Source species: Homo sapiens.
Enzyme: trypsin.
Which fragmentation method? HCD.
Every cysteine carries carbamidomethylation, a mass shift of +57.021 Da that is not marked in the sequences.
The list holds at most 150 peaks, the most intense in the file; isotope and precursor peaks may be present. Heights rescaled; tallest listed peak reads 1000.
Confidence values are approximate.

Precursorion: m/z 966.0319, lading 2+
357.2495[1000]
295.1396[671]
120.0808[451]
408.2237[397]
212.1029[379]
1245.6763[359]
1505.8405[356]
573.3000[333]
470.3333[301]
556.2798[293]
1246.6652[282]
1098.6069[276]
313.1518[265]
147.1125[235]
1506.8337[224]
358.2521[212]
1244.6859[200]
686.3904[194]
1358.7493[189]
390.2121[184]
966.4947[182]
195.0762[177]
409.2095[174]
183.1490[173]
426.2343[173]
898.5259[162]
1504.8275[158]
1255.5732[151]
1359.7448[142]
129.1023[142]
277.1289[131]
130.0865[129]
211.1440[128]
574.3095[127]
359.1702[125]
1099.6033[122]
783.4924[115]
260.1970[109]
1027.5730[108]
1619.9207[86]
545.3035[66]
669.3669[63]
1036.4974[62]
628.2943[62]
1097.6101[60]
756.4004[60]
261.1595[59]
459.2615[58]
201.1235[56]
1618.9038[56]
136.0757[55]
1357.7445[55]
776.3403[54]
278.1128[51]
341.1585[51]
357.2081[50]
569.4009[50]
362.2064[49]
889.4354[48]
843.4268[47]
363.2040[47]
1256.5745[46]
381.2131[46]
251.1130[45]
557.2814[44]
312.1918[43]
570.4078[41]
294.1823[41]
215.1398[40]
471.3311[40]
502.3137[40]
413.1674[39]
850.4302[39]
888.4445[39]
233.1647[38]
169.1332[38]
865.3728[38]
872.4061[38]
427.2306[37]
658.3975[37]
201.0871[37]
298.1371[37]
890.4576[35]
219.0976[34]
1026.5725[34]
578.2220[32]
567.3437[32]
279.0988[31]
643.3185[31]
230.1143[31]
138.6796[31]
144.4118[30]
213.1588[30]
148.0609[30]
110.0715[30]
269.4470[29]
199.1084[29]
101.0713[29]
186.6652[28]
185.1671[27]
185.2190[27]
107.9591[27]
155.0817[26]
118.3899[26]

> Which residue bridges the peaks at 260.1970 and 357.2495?
Observed difference: 97.0525. Matching residue: proline (P). Residue mass: 97.0528.

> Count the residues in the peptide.
Number of residues: 17.

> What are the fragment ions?
120.08 immonium F
129.10 y1-H2O
130.09 y1-NH3
147.11 y1
183.15 internal IP-CO
195.08 b2-NH3
199.11 internal PT
201.09 internal AE
211.14 internal IP
212.10 b2
213.16 internal VI
215.14 internal TL
233.16 internal LF-CO
260.20 y2
261.16 internal LF
294.18 internal PTL-H2O
295.14 b3-H2O
312.19 internal PTL
313.15 b3
357.25 y3
358.25 y3 isotope
362.21 internal TLF
408.22 b4-H2O
409.21 b4-NH3
426.23 b4
459.26 internal PTLF
470.33 y4
556.28 b5-NH3
557.28 b5-NH3 isotope
569.40 y5
573.30 b5
669.37 b6-NH3
686.39 b6
783.49 y7
898.53 y8
1027.57 y9
1098.61 y10
1099.60 y10 isotope
1245.68 y11
1358.75 y12
1359.74 y12 isotope
1505.84 y13
1506.83 y13 isotope
1618.90 y14
1619.92 y14 isotope

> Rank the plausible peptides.
NPTLFIFAEN[Deamidated]DVVIPLK
Probability correct: 0.99

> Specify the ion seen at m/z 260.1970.
The signal at m/z 260.1970 is annotated y2: the last 2 residues (LK), charge 1+.

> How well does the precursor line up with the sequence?
The theoretical value, m/z 966.0299, yields a relative error of +2.1 ppm.

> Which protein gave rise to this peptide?
Carboxymethylenebutenolidase homolog (CMBL, Q96DG6), residues 169 to 185.